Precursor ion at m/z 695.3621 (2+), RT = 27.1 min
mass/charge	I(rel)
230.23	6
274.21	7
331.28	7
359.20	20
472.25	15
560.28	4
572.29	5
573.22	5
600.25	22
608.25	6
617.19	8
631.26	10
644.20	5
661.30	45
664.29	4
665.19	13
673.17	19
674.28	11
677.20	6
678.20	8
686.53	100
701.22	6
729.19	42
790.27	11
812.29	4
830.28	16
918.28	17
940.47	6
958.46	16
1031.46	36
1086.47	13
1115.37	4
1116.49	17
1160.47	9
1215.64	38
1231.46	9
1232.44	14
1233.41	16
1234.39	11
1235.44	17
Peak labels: 359.20 (b1), 472.25 (b2), 560.28 (y4), 572.29 (a3), 600.25 (b3), 644.20 (y5-NH3), 661.30 (y5), 686.53 (prec-H2O 2+), 729.19 (b4), 790.27 (y6), 812.29 (b5-H2O), 830.28 (b5), 918.28 (y7), 940.47 (b6-H2O), 958.46 (b6), 1031.46 (y8), 1086.47 (b7), 1215.64 (b8)
First choice: [TMT6plex]-ELQETQQER - 0.99
PTMs: a TMT 6/10/11-plex tag on the N-terminus
Monoisotopic mass: 1388.7099 Da
Error: -0.2 ppm
Matched intensity: 66%
Backbone bonds with an ion: 8 of 8
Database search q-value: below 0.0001
Taxon: Mus musculus
Residues whose order the peaks leave open: none

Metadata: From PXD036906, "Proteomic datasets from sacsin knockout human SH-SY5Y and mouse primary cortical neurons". The sample under study is from Mus musculus. Protease used: trypsin. Note that fragmentation was by CID. Low-resolution MS/MS; allow 0.5 m/z on fragment masses.